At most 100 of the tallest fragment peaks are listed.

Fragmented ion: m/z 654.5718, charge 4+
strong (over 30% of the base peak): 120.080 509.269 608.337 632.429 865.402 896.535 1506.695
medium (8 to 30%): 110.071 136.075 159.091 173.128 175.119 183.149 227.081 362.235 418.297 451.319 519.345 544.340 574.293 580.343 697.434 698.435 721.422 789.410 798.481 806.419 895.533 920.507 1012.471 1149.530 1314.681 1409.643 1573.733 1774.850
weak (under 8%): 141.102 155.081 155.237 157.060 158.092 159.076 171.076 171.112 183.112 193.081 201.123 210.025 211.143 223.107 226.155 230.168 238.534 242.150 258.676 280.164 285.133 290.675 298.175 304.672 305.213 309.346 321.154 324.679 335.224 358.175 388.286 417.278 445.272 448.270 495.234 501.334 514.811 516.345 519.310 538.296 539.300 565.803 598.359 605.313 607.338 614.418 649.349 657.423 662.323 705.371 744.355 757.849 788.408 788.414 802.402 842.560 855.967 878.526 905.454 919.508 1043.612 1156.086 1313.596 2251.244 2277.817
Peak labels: 110.071 (immonium H), 120.080 (immonium F), 136.075 (immonium Y), 158.092 (y1-NH3), 173.128 (internal LS-CO), 175.119 (y1), 183.112 (internal LS-H2O), 201.123 (internal LS), 285.133 (internal HF), 305.213 (tag ion), 321.154 (y2-NH3), 358.175 (internal PPY), 362.235 (b1), 445.272 (b2-CH4SO), 495.234 (internal PPYH), 509.269 (b2), 538.296 (y4), 544.340 (b3-CH4SO), 580.343 (a3), 608.337 (b3), 657.423 (b4-CH4SO), 721.422 (b4), 802.402 (b11++), 865.402 (y7), 1012.471 (y8), 1149.530 (y9), 1409.643 (y11), 1506.695 (y12)
Plausible peptides:
1. (tmtpro)-GM(ox)VLLC(cam)DPPYHFPDDLSYR [0.99]
Chemical formula: C112[13C]7H176N26[15N]2O34S2
Precursor error: +2.3 ppm
Explained intensity: 50%
Bond coverage: 11 of 18
Measured neutral mass: 2614.258 Da
Stretches of unproven order: L5-D7, P9-Y10, P13-D15, L16-Y18

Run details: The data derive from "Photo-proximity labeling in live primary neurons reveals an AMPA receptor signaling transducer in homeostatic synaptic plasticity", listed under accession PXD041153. The sample under study is from Rattus norvegicus. Photo-proximity labeling with antibody-conjugated flavin photocatalysts was used in live primary rat neurons to biotinylate and recover proteins near the GluA1 subunit of AMPA receptors. Enriched proteins were quantified by TMT multiplexed proteomics to find interactors, leading to a calcium sensor involved in homeostatic plasticity. Recorded for this sample: material: primary neurons. Proteins were proteolysed with trypsin. For these measurements the instrument was Orbitrap Exploris 480. These are deconvoluted peaks, so an ion of higher charge, the precursor included, can appear at its 1+ m/z.